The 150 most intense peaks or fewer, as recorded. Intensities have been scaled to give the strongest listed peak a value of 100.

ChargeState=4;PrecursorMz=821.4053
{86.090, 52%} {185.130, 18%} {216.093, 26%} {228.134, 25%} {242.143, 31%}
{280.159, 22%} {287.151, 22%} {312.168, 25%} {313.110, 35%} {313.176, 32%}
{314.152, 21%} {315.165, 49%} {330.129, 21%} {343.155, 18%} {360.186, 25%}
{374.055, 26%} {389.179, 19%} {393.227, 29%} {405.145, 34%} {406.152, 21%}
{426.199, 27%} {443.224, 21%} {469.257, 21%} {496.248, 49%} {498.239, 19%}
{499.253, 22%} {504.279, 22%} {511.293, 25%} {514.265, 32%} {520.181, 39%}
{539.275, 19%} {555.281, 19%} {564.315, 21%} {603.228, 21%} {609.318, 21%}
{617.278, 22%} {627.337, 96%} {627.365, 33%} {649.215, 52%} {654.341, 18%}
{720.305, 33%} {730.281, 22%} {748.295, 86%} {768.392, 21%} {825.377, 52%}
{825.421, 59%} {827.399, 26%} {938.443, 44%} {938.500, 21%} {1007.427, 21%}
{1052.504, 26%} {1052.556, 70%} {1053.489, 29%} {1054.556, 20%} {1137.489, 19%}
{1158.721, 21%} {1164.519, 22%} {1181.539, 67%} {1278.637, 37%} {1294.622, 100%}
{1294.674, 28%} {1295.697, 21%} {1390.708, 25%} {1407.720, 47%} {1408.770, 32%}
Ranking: {"ALQSNIIPFC(+57.02)DEVM(+15.99)QLLLENLGNENVHR": "90%"}
Mods: carbamidomethylation on C10 and oxidation on M14
Monoisotopic mass: 3281.6173 Da
Error: -7.7 ppm
Explained intensity: 19%
Precursor neutral mass: 3281.592 Da
Annotated peaks: 654.341 y5 | 768.392 y6 | 938.500 y8 | 1052.504 y9 | 1294.674 y11 | 1407.720 y12 | 185.130 b2 | 514.265 b5 | 627.337 b6 | 1164.519 y10-17 | 1390.708 y12-17 | 496.248 b5-18

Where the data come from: The sample was prepared from Homo sapiens. Sample details: strain: induced pluripotent stem cell line 606A1, passage 46; material: cell lysate. Proteins were cut into peptides with trypsin. Instrument used: TripleTOF 5600.